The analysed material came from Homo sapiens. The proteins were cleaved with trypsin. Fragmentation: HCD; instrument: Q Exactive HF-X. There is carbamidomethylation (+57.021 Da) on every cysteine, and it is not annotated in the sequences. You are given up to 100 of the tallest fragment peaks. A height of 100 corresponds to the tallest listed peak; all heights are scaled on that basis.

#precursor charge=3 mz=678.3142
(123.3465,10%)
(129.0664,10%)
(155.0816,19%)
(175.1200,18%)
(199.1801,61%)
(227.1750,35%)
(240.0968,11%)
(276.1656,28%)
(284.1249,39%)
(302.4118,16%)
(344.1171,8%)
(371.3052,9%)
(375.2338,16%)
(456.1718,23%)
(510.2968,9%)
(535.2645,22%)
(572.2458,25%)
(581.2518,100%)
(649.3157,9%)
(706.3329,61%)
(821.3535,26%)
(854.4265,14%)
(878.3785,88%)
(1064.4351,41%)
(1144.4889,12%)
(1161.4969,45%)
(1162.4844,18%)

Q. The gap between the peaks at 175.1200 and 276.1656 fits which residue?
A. The distance between the peaks is 101.0456, which fits the residue mass of threonine (T), 101.0477.

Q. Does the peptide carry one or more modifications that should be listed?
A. No.

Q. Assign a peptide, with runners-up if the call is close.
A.
1. LLATEEQSPGEGDGNCVTR (confidence 0.99)

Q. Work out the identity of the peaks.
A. y1 175.1200, y2 276.1656, y3 375.2338, y4 535.2645, y5 649.3157, y6 706.3329, y7 821.3535, y8 878.3785, y10 1064.4351, y11 1161.4969, y11²⁺ 581.2518, b2 227.1750, y11-H2O²⁺ 572.2458, b5-H2O 510.2968, b8-H2O 854.4265, a2 199.1801, internal PG 155.0816, internal PGE 284.1249, internal GDGN 344.1171, internal PGEGD 456.1718

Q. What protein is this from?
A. Ceruloplasmin (CP, P00450), residues 159 to 177.

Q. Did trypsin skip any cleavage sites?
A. None present.

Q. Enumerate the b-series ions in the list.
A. b2.

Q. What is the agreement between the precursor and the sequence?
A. Taking 678.3129 as the calculated m/z, the error equals +2.0 ppm.